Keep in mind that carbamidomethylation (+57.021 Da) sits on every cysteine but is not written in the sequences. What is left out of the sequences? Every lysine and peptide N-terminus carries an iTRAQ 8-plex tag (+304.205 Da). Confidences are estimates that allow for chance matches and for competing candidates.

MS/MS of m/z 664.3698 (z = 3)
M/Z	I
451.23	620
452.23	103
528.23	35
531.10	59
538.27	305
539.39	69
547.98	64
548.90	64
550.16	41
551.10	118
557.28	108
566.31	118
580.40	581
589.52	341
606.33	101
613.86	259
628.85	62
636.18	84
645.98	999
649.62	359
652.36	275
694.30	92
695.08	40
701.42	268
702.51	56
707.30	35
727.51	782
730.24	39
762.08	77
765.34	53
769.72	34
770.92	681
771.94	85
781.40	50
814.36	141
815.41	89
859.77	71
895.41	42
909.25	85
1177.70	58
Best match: DSALGDQSVIYSK
Certainty: 0.90
Close rivals: none close
PTMs: only the fixed ones
Error: +2.2 ppm
Intensity explained: 70%
Bonds covered: 5 of 12
Species: Saccharomyces cerevisiae
Precursor neutral mass: 1990.088 Da
Residues the ladder does not order: D1-A3, L4-V9
Assignments: y1 (451.23), y1 13C (452.23), y2 (538.27), y2 13C (539.39), a3 (550.16), b9-H2O(2+) (580.40), b9(2+) (589.52), b10(2+) (645.98), y3 (701.42), y3 13C (702.51), y10(2+) (707.30), b11(2+) (727.51), b5-H2O (730.24), b12(2+) (770.92), y4 (814.36), y4 13C (815.41), y5-H2O (895.41), b9 (1177.70)

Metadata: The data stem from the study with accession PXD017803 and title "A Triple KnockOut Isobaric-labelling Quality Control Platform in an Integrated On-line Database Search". Species sampled: Saccharomyces cerevisiae. The digestion used trypsin. Frag. method: CID. Fragments were measured at unit resolution, so match them within 0.5 m/z.